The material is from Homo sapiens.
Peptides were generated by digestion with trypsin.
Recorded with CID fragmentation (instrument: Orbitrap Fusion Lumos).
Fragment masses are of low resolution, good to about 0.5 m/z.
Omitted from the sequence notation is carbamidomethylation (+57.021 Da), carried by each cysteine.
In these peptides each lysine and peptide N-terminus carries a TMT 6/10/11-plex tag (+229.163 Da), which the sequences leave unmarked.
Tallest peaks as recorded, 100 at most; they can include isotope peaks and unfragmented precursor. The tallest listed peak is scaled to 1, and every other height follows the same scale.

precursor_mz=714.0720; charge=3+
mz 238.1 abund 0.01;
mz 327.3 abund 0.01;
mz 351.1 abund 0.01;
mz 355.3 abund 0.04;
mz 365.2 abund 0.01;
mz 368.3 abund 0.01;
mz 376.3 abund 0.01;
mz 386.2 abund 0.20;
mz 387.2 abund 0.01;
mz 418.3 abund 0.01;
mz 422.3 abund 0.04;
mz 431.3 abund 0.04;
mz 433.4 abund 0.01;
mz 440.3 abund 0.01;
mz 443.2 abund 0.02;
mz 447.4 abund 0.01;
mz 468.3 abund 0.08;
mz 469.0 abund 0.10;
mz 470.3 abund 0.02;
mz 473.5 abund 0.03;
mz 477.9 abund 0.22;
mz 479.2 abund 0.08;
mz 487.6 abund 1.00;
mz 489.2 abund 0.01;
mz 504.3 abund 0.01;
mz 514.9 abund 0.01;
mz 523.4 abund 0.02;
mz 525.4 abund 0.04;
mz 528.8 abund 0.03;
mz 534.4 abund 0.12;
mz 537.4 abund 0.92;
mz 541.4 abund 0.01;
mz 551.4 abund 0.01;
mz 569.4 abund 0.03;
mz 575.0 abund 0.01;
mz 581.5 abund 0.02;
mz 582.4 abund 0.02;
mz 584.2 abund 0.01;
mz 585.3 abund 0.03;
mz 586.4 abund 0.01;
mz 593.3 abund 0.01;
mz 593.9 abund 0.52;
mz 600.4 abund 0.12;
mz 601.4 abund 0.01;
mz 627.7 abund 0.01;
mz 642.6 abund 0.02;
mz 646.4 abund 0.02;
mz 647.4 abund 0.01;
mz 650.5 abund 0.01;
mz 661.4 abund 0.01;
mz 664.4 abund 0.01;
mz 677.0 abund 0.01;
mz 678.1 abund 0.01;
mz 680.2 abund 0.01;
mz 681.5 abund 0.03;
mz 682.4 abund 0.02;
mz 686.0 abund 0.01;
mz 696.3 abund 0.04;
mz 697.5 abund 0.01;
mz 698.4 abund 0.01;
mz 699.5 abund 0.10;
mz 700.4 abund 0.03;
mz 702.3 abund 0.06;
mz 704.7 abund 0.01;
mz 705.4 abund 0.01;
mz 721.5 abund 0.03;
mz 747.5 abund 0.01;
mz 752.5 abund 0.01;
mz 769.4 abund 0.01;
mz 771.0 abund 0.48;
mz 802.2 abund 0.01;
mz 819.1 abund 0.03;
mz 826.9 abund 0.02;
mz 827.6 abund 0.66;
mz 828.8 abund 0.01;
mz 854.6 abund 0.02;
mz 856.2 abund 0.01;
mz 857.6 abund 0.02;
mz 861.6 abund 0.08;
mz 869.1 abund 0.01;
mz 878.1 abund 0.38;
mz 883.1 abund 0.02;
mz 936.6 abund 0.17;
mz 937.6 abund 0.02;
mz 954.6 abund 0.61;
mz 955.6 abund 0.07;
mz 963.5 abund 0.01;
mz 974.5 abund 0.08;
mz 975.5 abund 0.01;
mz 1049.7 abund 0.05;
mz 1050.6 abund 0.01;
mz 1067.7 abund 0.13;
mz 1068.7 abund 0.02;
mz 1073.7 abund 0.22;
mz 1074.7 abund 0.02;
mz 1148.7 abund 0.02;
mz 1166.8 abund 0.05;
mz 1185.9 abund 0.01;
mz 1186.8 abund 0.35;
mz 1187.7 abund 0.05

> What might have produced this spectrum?
TSPMTNLVLPSAVLTPNR
Probability: 99%
Lower-ranked matches: none found

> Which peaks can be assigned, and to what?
[(537.4, "b8++"), (827.6, "b14++"), (954.6, "y9+"), (593.9, "b9++"), (771.0, "b13++"), (878.1, "b15++"), (1186.8, "b9+"), (1073.7, "b8+"), (477.9, "y9++"), (386.2, "y3+"), (936.6, "y9-H2O+"), (1067.7, "y10+"), (600.4, "y5+"), (534.4, "y10++"), (699.5, "y6+"), (469.0, "y9-H2O++"), (861.6, "b6+"), (955.6, "y9+ M+1"), (1049.7, "y10-H2O+"), (1187.7, "b9+ M+1"), (1166.8, "y11+"), (525.4, "y10-H2O++"), (681.5, "y6-H2O+"), (721.5, "b12++"), (700.4, "y6+ M+1"), (646.4, "b4+"), (642.6, "b10++"), (1068.7, "y10+ M+1"), (857.6, "y8+"), (1074.7, "b8+ M+1"), (1050.6, "y10-H2O+ M+1"), (387.2, "y3+ M+1"), (601.4, "y5+ M+1"), (647.4, "b4+ M+1")]